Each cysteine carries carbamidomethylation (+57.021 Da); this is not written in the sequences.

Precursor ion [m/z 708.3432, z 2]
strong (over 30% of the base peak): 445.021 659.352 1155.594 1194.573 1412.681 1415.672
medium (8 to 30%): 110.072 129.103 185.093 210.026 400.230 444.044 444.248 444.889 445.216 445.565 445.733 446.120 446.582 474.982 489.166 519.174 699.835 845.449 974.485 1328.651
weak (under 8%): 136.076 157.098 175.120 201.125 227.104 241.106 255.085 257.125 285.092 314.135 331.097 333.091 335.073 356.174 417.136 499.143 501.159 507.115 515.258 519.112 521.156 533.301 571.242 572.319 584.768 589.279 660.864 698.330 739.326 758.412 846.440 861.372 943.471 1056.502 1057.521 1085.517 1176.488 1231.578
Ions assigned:
- 175.120: y1
- 400.230: y3
- 572.319: y5
- 659.352: y6
- 758.412: y7
- 845.449: y8
- 974.485: y9
- 1231.578: y11
- 1328.651: y12
- 185.093: b2
- 314.135: b3
- 571.242: b5
- 1085.517: y10-NH3
- 739.326: b7-H2O
- 157.098: a2
- 699.835: p-NH3 2+
- 1415.672: p
Plausible peptides: {"SPEQESVSTAPQR": "almost certain, 99%"}
Modifications: none; Error: +2.1 ppm; Matched intensity: 35%; Bond coverage: 10 of 12; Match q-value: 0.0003; Organism: Mus musculus; Order taken from the database: T9-A10, P11-Q12

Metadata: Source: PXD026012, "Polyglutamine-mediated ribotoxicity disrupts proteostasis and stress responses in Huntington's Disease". Species listed for the study: Homo sapiens and Mus musculus. Sample details: method: HCD, Orbitrap MS/MS peak list (MaxQuant). The protease here was trypsin. Multiply charged fragments may be listed at their singly charged m/z, since the data were charge-deconvoluted.